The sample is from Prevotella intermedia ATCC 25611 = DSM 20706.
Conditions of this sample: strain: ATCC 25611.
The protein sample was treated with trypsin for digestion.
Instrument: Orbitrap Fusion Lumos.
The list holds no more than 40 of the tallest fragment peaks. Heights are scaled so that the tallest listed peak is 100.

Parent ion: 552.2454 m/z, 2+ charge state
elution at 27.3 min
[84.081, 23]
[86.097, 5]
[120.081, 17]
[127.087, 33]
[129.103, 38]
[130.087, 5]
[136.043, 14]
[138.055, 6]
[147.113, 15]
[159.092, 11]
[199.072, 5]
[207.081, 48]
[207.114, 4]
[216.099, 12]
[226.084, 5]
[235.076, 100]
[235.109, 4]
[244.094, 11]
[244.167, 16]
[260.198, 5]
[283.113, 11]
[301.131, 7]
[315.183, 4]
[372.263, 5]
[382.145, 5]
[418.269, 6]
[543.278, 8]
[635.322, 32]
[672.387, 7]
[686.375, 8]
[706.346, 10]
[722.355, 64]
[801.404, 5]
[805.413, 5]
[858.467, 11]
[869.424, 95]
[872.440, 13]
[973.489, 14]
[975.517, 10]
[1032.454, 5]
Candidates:
* AM[Dioxidation]FSGC[Carbamidomethyl]SALK | 90%
Error: -2.2 ppm
Share of listed intensity explained: 67%
Backbone bonds with an ion: 7 of 9
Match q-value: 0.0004
Neutral mass: 1102.476 Da
Annotated peaks:
  235.076 b2
  869.424 y8
  722.355 y7
  207.081 a2
  129.103 y1-H2O
  635.322 y6
  84.081 Imm-K-NH3
  120.081 Imm-F
  147.113 y1
  418.269 y4
  382.145 b3
  1032.454 y9
  260.198 y2
  86.097 Imm-L/I
  130.087 y1-NH3
  235.109 FS internal
  207.114 FS-CO internal